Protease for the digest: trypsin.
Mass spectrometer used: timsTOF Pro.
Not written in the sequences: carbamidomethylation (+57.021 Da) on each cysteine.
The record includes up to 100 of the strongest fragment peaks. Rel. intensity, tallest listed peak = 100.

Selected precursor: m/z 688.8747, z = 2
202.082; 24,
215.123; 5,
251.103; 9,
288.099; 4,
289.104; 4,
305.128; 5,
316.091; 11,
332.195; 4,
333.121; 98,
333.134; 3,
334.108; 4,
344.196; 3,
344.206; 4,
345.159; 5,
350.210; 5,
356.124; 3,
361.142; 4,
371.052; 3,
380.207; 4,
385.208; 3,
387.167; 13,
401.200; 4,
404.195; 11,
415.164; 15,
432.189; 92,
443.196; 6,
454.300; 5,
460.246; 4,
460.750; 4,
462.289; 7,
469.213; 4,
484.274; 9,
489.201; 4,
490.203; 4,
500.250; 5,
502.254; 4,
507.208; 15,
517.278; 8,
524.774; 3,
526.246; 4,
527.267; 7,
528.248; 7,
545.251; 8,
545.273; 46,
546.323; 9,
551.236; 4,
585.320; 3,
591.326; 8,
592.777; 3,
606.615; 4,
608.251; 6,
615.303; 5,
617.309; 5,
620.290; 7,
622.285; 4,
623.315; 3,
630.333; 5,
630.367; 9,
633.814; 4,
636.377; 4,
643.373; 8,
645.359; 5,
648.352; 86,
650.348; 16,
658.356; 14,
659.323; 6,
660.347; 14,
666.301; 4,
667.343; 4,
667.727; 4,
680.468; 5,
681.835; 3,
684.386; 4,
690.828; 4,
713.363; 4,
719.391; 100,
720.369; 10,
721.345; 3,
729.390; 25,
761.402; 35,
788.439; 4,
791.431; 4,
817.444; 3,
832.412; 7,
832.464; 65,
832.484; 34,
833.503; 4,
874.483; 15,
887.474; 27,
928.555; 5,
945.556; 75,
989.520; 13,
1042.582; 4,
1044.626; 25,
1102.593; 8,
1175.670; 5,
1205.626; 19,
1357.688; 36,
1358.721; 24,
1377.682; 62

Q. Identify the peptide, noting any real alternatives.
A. SNMVIIAGELTTK, confident

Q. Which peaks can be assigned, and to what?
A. y7 = 719.391 | b3 = 333.121 | b4 = 432.189 | y6 = 648.352 | y9 = 945.556 | b5 = 545.273 | y8 = 832.484 | y10 = 1044.626 | b7 = 729.390 | b2 = 202.082 | b4-NH3 = 415.164 | b6 = 658.356 | a4 = 404.195 | b3-NH3 = 316.091 | a5 = 517.278 | y5 = 591.326 | y4 = 462.289 | b5-H2O = 527.267 | b5-NH3 = 528.248 | y11 = 1175.670 | y12++ = 645.359 | int. NMV = 345.159 | a3 = 305.128 | int. GELT = 401.200 | int. MVI = 344.196

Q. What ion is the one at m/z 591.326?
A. The ion at m/z 591.326 is y5, corresponding to the last 5 residues (ELTTK), charge 1+.